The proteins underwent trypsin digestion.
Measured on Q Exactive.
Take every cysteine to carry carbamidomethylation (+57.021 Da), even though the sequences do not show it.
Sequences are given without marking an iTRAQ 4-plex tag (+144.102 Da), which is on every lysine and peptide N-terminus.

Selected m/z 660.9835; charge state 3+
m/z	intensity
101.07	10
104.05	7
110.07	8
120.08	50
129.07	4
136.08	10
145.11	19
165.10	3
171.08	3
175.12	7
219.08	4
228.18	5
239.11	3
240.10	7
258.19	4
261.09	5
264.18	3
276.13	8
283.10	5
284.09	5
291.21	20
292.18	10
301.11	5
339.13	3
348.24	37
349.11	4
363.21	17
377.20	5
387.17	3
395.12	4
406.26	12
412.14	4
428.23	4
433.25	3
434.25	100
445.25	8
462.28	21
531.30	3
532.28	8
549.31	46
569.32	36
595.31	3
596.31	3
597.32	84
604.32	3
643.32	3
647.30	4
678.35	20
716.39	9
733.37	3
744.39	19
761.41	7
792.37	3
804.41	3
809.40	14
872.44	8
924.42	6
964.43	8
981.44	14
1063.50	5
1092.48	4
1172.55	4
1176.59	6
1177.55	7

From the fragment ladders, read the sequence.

The precursor ion at m/z 660.9835 carries charge 3+, so its neutral mass is 1979.929 Da.

y series, read from the C-terminus, beginning at water plus a proton (19.018):
y1 291.21: +272.19 = K(+144.10)
y2 348.24: +57.03 = G
y3 462.28: +114.04 = N
y4 549.31: +87.03 = S
y5 678.35: +129.04 = E
y6 809.40: +131.05 = M
y7 924.42: +115.02 = D
y8 981.44: +57.02 = G
Remainder from the last y ion to MH+: 999.50 = a gap that this step does not resolve

In the b series, reading runs from the N-terminus and begins at a proton (1.007):
b1 292.18: +291.17 = F with the terminal +144.10
b2 363.21: +71.03 = A
b3 434.25: +71.04 = A
b4 597.32: +163.07 = Y
b5 744.39: +147.07 = F
b6 872.44: +128.05 = Q
b? 1172.55: +300.11 = a gap that could be H + Y, or N + W

From b 872.44, y 981.44 and the neutral mass: 128.06 = Q

Matched to FAAYFQQGDMESNGK, 1979.929 Da calc.

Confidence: 0.99
Peak identities: 101.07 = Q immonium; 104.05 = M immonium; 120.08 = F immonium; 136.08 = Y immonium; 145.11 = cleaved tag; 261.09 = int(ME); 264.18 = a1; 276.13 = int(FQ); 291.21 = y1; 292.18 = b1; 301.11 = int(QGD); 348.24 = y2; 363.21 = b2; 406.26 = a3; 434.25 = b3; 445.25 = y3-NH3; 462.28 = y3; 531.30 = y4-H2O; 532.28 = y4-NH3; 549.31 = y4; 569.32 = a4; 597.32 = b4; 678.35 = y5; 716.39 = a5; 744.39 = b5; 792.37 = y6-NH3; 809.40 = y6; 872.44 = b6; 924.42 = y7; 981.44 = y8; 1092.48 = y9-NH3; 1172.55 = b9